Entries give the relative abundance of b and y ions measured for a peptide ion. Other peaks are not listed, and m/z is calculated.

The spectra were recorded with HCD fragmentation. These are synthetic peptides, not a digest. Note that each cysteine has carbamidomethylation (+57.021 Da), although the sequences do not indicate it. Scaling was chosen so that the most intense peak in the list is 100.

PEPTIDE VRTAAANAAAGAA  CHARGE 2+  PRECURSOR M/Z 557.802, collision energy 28
161.092 19 y(2)
218.114 15 y(3)
289.151 9 y(4)
360.188 3 y(5)
378.212 33 b(8)^2
413.730 100 b(9)^2
449.249 48 b(10)^2
477.759 65 b(11)^2
499.299 5 b(5)
513.278 9 b(12)^2
545.268 1 y(7)
570.336 6 b(6)
755.416 20 b(8)
826.453 22 b(9)
897.490 33 b(10)
954.512 25 b(11)

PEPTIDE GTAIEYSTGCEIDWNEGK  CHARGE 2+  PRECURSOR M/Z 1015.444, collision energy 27
204.134 14 y(2)
230.114 38 b(3)
343.198 15 b(4)
447.220 30 y(4)
472.240 16 b(5)
633.299 55 y(5)
748.326 57 y(6)
861.410 11 y(7)
1150.483 13 y(9)
1207.505 72 y(10)
1282.562 9 b(12)
1308.552 54 y(11)
1395.584 100 y(12)
1558.648 56 y(13)
1687.690 48 y(14)

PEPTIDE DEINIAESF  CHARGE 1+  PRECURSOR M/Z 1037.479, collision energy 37
166.086 6 y(1)
245.077 100 b(2)
253.118 9 y(2)
358.161 32 b(3)
472.204 20 b(4)
585.288 8 b(5)

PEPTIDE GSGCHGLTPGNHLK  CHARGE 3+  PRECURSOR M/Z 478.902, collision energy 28
145.061 8 b(2)
147.113 7 y(1)
260.197 3 y(2)
333.190 81 y(6)^2
335.142 2 b(7)^2
383.714 9 y(7)^2
385.666 12 b(8)^2
397.256 3 y(3)
499.172 4 b(5)
511.299 3 y(4)
537.296 11 y(10)^2
556.193 3 b(6)
568.320 17 y(5)
588.254 3 b(12)^2
617.311 2 y(11)^2
645.822 26 y(12)^2
665.373 100 y(6)
669.277 22 b(7)
689.338 2 y(13)^2
766.421 7 y(7)
770.325 21 b(8)
936.526 3 y(9)

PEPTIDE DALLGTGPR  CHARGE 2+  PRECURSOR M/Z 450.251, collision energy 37
175.119 6 y(1)
187.071 46 b(2)
300.155 15 b(3)
329.193 9 y(3)
430.241 10 y(4)
487.262 100 y(5)
600.346 74 y(6)
713.430 15 y(7)

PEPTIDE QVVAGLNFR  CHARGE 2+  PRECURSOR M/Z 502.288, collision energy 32
175.119 6 y(1)
228.134 17 b(2)
275.161 1 y(4)^2
322.187 4 y(2)
327.203 5 b(3)
436.230 11 y(3)
549.314 9 y(4)
606.336 64 y(5)
677.373 85 y(6)
776.441 100 y(7)
875.510 5 y(8)

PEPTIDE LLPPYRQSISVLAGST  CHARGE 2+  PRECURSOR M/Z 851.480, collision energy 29
120.066 3 y(1)
207.098 8 y(2)
227.175 11 b(2)
264.119 3 y(3)
335.156 5 y(4)
448.240 7 y(5)
534.814 1 b(9)^2
578.330 3 b(10)^2
627.864 7 b(11)^2
684.406 4 b(12)^2
689.870 3 y(13)^2
719.924 3 b(13)^2
738.396 100 y(14)^2
955.536 1 b(8)
1068.620 5 b(9)
1254.720 12 b(11)
1367.805 11 b(12)
1378.733 9 y(13)
1438.842 3 b(13)
1475.785 17 y(14)
1495.863 3 b(14)

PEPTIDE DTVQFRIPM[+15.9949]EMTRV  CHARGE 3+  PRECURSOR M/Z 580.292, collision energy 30
118.086 2 y(1)
217.082 19 b(2)
316.150 3 b(3)
374.193 2 b(6)^2
375.235 2 y(3)
440.207 14 y(7)^2
444.209 2 b(4)
506.276 3 y(4)
574.799 14 y(9)^2
635.318 5 y(5)
648.334 68 y(10)^2
712.363 100 y(11)^2
747.378 3 b(6)
761.897 33 y(12)^2
782.354 2 y(6)
860.462 4 b(7)
879.406 5 y(7)

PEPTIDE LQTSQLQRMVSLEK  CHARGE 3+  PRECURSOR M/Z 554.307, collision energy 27
147.113 3 y(1)
242.150 16 b(2)
276.155 2 y(2)
343.198 2 b(3)
431.744 1 y(7)^2
476.271 2 y(4)
495.774 2 y(8)^2
552.316 2 y(9)^2
616.345 2 y(10)^2
659.861 12 y(11)^2
710.385 100 y(12)^2
774.414 18 y(13)^2

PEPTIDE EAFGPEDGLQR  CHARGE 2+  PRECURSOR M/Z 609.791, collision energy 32
175.119 12 y(1)
201.087 34 b(2)
303.178 9 y(2)
348.155 3 b(3)
405.177 2 b(4)
407.706 99 y(7)^2
416.262 4 y(3)
436.217 25 y(8)^2
473.283 56 y(4)
509.751 11 y(9)^2
588.310 45 y(5)
717.353 28 y(6)
814.405 76 y(7)
871.427 100 y(8)
1018.495 23 y(9)
1089.532 1 y(10)